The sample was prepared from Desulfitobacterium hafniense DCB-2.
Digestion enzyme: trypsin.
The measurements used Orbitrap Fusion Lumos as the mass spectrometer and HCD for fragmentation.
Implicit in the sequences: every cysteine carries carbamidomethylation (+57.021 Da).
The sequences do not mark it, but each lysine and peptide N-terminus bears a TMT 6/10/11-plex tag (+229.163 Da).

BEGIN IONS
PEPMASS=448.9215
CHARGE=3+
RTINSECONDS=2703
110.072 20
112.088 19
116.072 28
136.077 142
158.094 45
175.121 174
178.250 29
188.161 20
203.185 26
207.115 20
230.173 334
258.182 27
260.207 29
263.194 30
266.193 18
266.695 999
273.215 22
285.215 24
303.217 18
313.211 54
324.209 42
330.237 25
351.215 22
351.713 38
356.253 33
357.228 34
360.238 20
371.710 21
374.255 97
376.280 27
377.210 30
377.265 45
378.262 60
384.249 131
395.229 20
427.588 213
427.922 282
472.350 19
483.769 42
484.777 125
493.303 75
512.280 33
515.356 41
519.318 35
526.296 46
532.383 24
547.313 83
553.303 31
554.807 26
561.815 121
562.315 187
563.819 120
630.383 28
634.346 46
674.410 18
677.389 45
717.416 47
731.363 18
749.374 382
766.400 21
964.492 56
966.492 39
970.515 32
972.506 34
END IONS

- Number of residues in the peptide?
  Peptide length = 7 residues.

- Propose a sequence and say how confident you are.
  - M[Oxidation]AYSDKR	0.95

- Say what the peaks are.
  R-NH3 immonium at 112.09, Y immonium at 136.08, y1-NH3+ at 158.09, y1+ at 175.12, whole tag at 230.17, y2-NH3++ at 258.18, y2++ at 266.70, y3++ at 324.21, b1+ at 377.21, b2-CH4SO+ at 384.25, precursor-CH4SO+++ at 427.59, precursor-CH4SO+++ M+1 at 427.92, y6++ at 484.78, y2-NH3+ at 515.36, y2+ at 532.38, b3-CH4SO+ at 547.31, y3-NH3+ at 630.38, b4-CH4SO+ at 634.35, y4-NH3+ at 717.42, b5-CH4SO+ at 749.37

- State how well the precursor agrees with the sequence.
  The calculated value is m/z 448.9164, and the resulting error is +11.4 ppm.